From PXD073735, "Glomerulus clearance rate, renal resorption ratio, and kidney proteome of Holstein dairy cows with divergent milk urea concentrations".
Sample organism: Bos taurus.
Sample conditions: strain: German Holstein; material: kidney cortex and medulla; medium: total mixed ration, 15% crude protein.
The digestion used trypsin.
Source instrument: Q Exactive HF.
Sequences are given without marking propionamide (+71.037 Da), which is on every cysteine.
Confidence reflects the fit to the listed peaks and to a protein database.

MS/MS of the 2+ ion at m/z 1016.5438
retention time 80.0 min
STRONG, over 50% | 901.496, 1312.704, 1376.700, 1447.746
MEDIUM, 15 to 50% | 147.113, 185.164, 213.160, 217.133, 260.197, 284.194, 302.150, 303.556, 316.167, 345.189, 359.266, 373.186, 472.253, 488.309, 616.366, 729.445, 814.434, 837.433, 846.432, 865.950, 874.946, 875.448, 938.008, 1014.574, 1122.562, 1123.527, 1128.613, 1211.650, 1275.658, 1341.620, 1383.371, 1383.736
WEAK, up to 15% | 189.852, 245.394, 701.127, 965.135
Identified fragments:
mz,ion
147.113,y1
260.197,y2
359.266,y3
488.309,y4
616.366,y6
729.445,y7
901.496,y9
1014.574,y10
1128.613,y11
1275.658,y12
1376.700,y13
1447.746,y14
846.432,y16²⁺
874.946,y17²⁺
213.160,b2
284.194,b3
1312.704,y13-CH4SO
1383.736,y14-CH4SO
814.434,y16-CH4SO²⁺
837.433,y16-H2O²⁺
865.950,y17-H2O²⁺
185.164,a2
302.150,int GPF
316.167,int PFA
373.186,int AGPF
875.448,y17²⁺ isotope
Best match: VLAGPFATM(ox)NLGDLGAEVIK 0.99
Share of listed intensity explained: 77% | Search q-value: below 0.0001 | Source protein: Succinyl-CoA:glutarate CoA-transferase (SUGCT, A0AAF6DME1) | Measured neutral mass: 2031.073 Da